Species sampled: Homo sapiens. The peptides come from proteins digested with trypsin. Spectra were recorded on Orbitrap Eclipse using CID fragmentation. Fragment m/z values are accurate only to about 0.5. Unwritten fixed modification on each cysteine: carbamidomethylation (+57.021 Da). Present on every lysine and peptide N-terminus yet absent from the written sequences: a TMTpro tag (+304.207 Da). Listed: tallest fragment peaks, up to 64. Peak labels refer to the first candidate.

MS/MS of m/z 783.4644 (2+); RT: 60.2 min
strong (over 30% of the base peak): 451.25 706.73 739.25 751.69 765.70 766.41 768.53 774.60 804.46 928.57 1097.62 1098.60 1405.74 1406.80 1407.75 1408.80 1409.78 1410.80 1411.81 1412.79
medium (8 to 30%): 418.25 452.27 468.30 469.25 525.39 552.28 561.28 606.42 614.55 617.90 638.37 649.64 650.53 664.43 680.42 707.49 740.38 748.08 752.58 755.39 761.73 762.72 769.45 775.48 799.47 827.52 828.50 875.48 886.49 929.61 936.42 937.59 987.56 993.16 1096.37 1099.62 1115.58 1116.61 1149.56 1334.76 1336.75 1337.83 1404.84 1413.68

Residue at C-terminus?
The residue is lysine (K).

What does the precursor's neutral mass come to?
That works out to 1564.914 Da: (m/z − 1.00728) × 2.

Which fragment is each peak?
451.25 y1, 680.42 y3, 827.52 y4, 928.57 y5, 1098.60 y7, 468.30 b1, 525.39 b2, 638.37 b3, 886.49 b5, 987.56 b6, 1115.58 b7, 561.28 y2-H2O, 1097.62 b7-H2O, 774.60 parent-H2O++, 452.27 y1 M+1, 929.61 y5 M+1, 1099.62 y7 M+1

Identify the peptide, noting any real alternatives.
* YGLTFTQK: confident

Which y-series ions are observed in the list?
y1, y3, y4, y5 and y7.

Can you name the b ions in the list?
b1, b2, b3, b5, b6 and b7.

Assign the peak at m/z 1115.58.
Peak m/z 1115.58 -> b7: the first 7 residues (YGLTFTQ), charge 1+.